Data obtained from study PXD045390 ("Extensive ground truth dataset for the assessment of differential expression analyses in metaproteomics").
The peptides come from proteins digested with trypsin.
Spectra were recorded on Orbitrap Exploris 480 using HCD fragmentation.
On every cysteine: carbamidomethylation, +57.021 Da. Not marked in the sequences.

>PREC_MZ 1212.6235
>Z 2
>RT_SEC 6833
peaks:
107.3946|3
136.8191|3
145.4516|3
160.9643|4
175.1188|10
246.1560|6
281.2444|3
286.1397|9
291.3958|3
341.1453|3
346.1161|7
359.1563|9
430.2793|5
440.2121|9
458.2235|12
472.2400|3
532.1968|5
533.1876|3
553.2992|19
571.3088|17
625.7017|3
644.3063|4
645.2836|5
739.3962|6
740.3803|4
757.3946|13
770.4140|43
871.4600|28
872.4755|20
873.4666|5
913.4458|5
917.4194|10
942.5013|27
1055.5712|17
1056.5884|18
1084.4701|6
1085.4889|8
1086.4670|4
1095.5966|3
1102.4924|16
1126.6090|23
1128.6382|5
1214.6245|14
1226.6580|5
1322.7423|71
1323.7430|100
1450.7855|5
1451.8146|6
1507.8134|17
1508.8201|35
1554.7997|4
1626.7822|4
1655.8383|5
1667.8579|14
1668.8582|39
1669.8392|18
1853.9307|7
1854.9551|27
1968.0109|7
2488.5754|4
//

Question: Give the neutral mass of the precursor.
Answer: With 1.00728 as the proton mass, (m/z − 1.00728) × 2 = 2423.232 Da.

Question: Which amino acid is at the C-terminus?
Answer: Arginine, R.

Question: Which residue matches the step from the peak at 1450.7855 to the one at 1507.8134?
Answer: The gap amounts to 57.0279; the matching residue is glycine (G) at residue mass 57.0215.

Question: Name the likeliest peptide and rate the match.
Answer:
1. TAGEVLWCGQPVALATPNEAIAR [0.99]

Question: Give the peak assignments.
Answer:
* 175.12 = y1
* 246.16 = y2
* 430.28 = y4
* 770.41 = y7
* 871.46 = y8
* 942.50 = y9
* 1055.57 = y10
* 1126.61 = y11
* 1322.74 = y13
* 1450.79 = y14
* 1507.81 = y15
* 1667.86 = y16
* 1853.93 = y17
* 359.16 = b4
* 458.22 = b5
* 571.31 = b6
* 757.39 = b7
* 917.42 = b8
* 1102.49 = b10
* 341.15 = b4-H2O
* 440.21 = b5-H2O
* 553.30 = b6-H2O
* 286.14 = int(GEV)
* 346.12 = int(CGQ)
* 532.20 = int(WCGQ)
* 1323.74 = y13 iso1

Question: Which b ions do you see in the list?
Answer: b4, b5, b6, b7, b8 and b10.